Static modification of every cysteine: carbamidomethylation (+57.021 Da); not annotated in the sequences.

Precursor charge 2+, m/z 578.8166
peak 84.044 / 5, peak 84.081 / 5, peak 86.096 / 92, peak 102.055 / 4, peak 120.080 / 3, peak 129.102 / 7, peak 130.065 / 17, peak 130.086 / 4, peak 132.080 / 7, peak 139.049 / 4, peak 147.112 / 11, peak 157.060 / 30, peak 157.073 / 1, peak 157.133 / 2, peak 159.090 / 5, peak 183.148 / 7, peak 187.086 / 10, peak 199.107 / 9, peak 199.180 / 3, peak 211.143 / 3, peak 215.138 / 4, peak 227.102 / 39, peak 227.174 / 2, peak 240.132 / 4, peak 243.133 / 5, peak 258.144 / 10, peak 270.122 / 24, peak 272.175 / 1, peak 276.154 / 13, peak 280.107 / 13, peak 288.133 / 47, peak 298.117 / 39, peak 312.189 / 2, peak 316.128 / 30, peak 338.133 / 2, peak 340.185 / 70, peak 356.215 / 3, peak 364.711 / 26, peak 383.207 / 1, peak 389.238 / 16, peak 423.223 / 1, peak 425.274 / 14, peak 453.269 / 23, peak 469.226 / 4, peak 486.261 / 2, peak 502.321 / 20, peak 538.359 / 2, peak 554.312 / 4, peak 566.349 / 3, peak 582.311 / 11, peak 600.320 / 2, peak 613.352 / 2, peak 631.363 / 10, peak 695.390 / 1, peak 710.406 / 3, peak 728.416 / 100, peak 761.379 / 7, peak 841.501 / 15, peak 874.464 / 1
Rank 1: EWIPELIEK
Probability correct: 0.99
Chemical formula: C55H85N11O16
Mass error: +0.9 ppm
Explained intensity: 80%
Backbone bonds with an ion: 7 of 8
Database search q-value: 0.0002
Precursor neutral mass: 1155.619 Da
Order not fixed by the main ion series: E1-W2
Ion assignments:
| m/z | ion |
|---|---|
| 147.112 | y1 |
| 276.154 | y2 |
| 389.238 | y3 |
| 502.321 | y4 |
| 631.363 | y5 |
| 728.416 | y6 |
| 364.711 | y6++ |
| 841.501 | y7 |
| 316.128 | b2 |
| 129.102 | y1-H2O |
| 130.086 | y1-NH3 |
| 258.144 | y2-H2O |
| 613.352 | y5-H2O |
| 710.406 | y6-H2O |
| 298.117 | b2-H2O |
| 102.055 | a1 |
| 288.133 | a2 |
| 183.148 | internal-IP-CO |
| 199.107 | internal-PE-CO |
| 199.180 | internal-LI-CO |
| 211.143 | internal-IP |
| 215.138 | internal-EL-CO |
| 227.102 | internal-PE |
| 227.174 | internal-LI |
| 243.133 | internal-EL |
| 340.185 | internal-IPE |
| 356.215 | internal-ELI |
| 453.269 | internal-IPEL |
| 582.311 | internal-PELIE |
| 84.044 | immonium E-H2O |
| 84.081 | immonium K-NH3 |
| 86.096 | immonium L/I |
| 159.090 | immonium W |

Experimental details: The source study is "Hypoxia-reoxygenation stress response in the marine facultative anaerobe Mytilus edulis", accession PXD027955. Organism(s): Mytilus edulis. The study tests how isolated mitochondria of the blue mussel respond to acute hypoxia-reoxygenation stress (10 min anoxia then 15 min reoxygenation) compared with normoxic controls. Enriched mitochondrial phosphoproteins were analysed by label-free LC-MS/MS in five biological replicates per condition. Recorded for this sample: material: digestive gland mitochondria; extract: phosphoprotein enrichment; treatment: normoxic control. For digestion, trypsin was used. Mass spectrometer: Q Exactive.